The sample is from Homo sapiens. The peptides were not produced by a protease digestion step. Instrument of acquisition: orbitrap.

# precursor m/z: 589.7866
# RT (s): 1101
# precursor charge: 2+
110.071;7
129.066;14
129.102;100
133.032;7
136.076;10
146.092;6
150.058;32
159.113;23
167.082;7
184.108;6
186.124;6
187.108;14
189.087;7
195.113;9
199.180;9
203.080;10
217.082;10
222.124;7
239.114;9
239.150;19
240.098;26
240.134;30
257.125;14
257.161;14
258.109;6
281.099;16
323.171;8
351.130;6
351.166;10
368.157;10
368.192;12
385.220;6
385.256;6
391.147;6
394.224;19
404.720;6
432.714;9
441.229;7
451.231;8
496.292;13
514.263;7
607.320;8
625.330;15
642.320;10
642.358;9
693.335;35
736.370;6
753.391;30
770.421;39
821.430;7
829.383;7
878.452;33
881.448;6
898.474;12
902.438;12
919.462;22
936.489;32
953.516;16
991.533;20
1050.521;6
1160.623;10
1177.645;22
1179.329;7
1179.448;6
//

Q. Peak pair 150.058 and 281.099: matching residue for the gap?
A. The residue matching the gap of 131.041 is methionine (M), residue mass 131.040.

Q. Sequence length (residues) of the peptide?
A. Residues: 9.

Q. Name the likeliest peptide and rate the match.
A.
#1 KQKEQQQMM, probability 0.99

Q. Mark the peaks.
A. 150.058 (y1+), 239.150 (b2-H2O+), 240.134 (b2-NH3+), 257.161 (b2+), 281.099 (y2+), 385.256 (b3+), 391.147 (y3-H2O+), 441.229 (b7-NH3++), 496.292 (b4-H2O+), 514.263 (int QKEQ), 625.330 (b5-NH3+), 642.358 (b5+), 753.391 (b6-NH3+), 770.421 (b6+), 881.448 (b7-NH3+), 898.474 (b7+)

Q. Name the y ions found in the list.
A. y1 and y2.

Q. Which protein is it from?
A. Guanylate-binding protein 7 (GBP7, Q8N8V2), residues 508 to 516 (not unique: other genes encoding it, 1).

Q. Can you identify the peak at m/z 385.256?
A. The ion b3+ accounts for m/z 385.256: the first 3 residues (KQK), charge 1+.

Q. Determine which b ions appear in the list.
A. b2, b3, b5, b6 and b7.